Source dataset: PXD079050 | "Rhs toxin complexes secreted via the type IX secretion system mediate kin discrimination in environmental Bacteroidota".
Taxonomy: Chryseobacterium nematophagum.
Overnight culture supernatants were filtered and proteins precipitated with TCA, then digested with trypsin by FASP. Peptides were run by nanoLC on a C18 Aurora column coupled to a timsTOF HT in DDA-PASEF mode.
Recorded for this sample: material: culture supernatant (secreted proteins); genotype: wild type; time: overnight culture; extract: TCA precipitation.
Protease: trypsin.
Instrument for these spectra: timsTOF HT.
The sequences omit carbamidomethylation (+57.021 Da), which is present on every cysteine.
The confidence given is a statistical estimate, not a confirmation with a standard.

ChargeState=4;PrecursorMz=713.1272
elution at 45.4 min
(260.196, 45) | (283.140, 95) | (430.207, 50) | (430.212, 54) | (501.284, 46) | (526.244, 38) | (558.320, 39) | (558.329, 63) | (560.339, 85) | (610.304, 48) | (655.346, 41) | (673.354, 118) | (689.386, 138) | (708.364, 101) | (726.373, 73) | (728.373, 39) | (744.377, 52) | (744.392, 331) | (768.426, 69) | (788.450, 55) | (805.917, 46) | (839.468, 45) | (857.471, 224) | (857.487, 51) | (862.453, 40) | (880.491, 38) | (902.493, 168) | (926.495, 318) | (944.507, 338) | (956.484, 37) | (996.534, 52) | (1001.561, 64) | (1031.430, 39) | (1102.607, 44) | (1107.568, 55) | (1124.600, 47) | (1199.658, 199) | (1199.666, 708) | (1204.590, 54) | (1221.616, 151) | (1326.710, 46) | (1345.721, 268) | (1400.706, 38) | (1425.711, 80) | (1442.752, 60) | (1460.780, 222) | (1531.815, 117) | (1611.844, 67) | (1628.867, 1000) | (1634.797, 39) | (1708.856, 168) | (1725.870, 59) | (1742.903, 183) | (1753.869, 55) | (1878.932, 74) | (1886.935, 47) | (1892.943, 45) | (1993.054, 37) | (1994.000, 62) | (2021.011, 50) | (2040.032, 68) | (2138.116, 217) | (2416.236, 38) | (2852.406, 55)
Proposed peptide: KSQTIDALSYNPANFPTVNVEKIDGK
Confidence in the match: 0.99
Other candidates: none close
Modified residues: none
Molecular formula: C126H201N33O42
Calculated monoisotopic mass: 2848.4607 Da
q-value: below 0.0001
From protein: Outer membrane lipoprotein carrier protein LolA (D1632_06185, A0A3M7LCP9)
Residues: 126-151
Taxon: Chryseobacterium nematophagum
Observed mass: 2848.480 Da
Order not fixed by the main ion series: K1-I5, N14-F15, K22-K26
Marked peaks: y(5) (560.339), y(6) +E (689.386), y(7) +V (788.450), y(8) +N (902.493), y(9) +V (1001.561), y(9)^2+ (501.284), y(10) +T (1102.607), y(11) +P (1199.666), y(13) +NF (1460.780), y(14) +A (1531.815), y(15) +P (1628.867), y(16) +N (1742.903), y(20)^3+ (726.373), b(5) (558.329), b(6) +D (673.354), b(7) +A (744.392), b(8) +L (857.471), b(9) +S (944.507), b(10) +Y (1107.568), b(11) +N (1221.616), y(13)-H2O (1442.752), y(15)-NH3 (1611.844), y(15)-H2O^2+ (805.917), y(16)-NH3 (1725.870), b(6)-H2O (655.346), b(8)-H2O (839.468), b(9)-H2O (926.495), b(11)-NH3 (1204.590), internal NPA (283.140), internal PANF (430.207)